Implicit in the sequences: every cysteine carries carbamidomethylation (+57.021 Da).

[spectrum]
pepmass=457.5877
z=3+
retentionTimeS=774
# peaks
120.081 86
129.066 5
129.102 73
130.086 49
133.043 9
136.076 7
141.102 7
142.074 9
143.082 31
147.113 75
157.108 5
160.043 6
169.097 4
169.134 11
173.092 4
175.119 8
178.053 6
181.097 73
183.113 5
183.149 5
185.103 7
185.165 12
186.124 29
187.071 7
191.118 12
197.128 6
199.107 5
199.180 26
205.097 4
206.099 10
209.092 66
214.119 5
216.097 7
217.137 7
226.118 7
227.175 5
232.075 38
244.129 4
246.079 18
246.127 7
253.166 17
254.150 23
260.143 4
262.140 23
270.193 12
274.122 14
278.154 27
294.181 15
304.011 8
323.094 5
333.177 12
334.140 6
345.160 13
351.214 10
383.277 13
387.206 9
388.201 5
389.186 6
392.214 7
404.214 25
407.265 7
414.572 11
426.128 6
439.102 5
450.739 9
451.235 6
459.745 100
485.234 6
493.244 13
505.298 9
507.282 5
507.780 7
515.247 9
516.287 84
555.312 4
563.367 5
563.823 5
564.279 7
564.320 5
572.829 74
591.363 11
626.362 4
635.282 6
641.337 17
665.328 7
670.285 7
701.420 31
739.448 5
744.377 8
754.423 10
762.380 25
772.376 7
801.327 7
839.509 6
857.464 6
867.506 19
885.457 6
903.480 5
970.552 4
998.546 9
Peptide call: EPLIRPTASQMK (99%)
Modified residues: none
Calculated mass: 1369.7388 Da
Precursor mass error: +1.8 ppm
Share of listed intensity explained: 44%
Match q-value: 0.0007
Precursor neutral mass: 1369.741 Da
Order not fixed by the main ion series: S9-Q10
Explained peaks: y1 147.113 | y2 278.154 | y4 493.244 | y5 564.279 | y6 665.328 | y7 762.380 | y8 2+ 459.745 | y9 2+ 516.287 | y10 2+ 572.829 | y11 3+ 414.572 | y1-H2O 129.102 | y1-NH3 130.086 | y2-H2O 260.143 | y3-H2O 388.201 | y3-NH3 389.186 | y7-H2O 744.377 | y8-H2O 2+ 450.739 | y8-NH3 2+ 451.235 | y9-H2O 2+ 507.282 | y10-H2O 2+ 563.823 | y10-NH3 2+ 564.320 | b2-H2O 209.092 | b5-H2O 591.363 | a2 199.107 | internal LIR 383.277 | internal PTASQ 485.234

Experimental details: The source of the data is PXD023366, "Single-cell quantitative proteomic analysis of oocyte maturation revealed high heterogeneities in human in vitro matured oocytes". Organism: Homo sapiens. Recorded for this sample: material: oocyte (single cell); time: germinal vesicle stage; treatment: none (immature). Proteins were subjected to digestion with trypsin. Acquired on Q Exactive HF with HCD.